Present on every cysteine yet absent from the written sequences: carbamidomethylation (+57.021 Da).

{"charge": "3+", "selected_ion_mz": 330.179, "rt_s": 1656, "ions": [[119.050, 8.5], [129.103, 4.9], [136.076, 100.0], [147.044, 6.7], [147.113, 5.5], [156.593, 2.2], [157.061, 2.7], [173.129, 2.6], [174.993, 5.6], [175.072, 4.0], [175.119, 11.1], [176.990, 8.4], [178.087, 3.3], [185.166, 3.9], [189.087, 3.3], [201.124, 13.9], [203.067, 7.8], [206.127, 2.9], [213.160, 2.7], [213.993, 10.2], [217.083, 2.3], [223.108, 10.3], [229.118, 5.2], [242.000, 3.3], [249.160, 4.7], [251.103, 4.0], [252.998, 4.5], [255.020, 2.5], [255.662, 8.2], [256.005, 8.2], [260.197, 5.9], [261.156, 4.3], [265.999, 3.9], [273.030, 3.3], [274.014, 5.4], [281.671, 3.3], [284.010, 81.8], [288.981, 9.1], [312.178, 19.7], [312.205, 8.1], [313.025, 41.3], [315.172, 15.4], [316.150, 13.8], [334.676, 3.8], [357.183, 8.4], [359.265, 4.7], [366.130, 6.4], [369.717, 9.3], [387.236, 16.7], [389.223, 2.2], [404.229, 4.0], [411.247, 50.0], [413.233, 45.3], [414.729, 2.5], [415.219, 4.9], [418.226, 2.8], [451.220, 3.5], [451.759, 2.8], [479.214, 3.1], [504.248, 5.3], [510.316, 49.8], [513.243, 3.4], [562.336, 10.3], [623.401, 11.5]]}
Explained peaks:
175.119 → y1+
312.178 → y2+
156.593 → y2++
411.247 → y3+
206.127 → y3++
510.316 → y4+
255.662 → y4++
623.401 → y5+
312.205 → y5++
369.717 → y6++
413.233 → y7++
251.103 → b2+
366.130 → b3+
479.214 → b4+
404.229 → y7-H2O++
223.108 → a2+
451.220 → a4+
175.072 → internal SD-CO
185.166 → internal IV-CO
201.124 → internal DI-CO
203.067 → internal SD
213.160 → internal IV
229.118 → internal DI
316.150 → internal SDI
415.219 → internal SDIV
136.076 → imm(Y)
Top hit: YSDIVVHR [99%]
Formula: C44H69N13O13 | Intensity explained: 56% | Protein: DIS3-like exonuclease 1 (DIS3L, Q8TF46) | Position in protein: 802-809 | Order not fixed by the main ion series: none

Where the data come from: Source organism: Homo sapiens. The peptides result from digestion with trypsin. Fragmentation | HCD.